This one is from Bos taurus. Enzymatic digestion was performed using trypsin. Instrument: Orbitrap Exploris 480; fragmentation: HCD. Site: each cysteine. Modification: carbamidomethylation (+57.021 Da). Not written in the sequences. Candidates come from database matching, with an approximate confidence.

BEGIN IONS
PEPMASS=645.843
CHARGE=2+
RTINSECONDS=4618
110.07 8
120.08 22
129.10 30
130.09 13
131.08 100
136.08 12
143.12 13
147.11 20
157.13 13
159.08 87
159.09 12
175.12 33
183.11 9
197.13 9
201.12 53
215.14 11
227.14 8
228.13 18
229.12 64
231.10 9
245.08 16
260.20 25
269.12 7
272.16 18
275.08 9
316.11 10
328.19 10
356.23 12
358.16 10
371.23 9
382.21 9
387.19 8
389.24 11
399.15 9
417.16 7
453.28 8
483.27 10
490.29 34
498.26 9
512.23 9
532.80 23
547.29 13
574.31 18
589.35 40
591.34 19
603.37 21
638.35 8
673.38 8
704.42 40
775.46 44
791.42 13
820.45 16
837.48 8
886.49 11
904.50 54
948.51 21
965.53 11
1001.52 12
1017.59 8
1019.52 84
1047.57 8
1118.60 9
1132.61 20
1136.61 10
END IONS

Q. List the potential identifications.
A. SALDEATLTELK
Posterior probability: 0.99

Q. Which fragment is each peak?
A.
y1-H2O	129.10
y1-NH3	130.09
a2	131.08
y1	147.11
b2	159.08
internal-TL-H2O	197.13
internal-LD-CO	201.12
internal-TL	215.14
internal-LD	229.12
internal-TE	231.10
internal-DE	245.08
y2	260.20
b3	272.16
internal-DEA	316.11
internal-LDE	358.16
y3-H2O	371.23
b4	387.19
y3	389.24
internal-DEAT	417.16
y4	490.29
y5	603.37
y6	704.42
y7	775.46
y8-H2O	886.49
y8	904.50
y9-H2O	1001.52
y9	1019.52
y10	1132.61

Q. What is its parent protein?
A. ATP synthase peripheral stalk subunit OSCP, mitochondrial (ATP5PO, P13621), residues 147 to 158.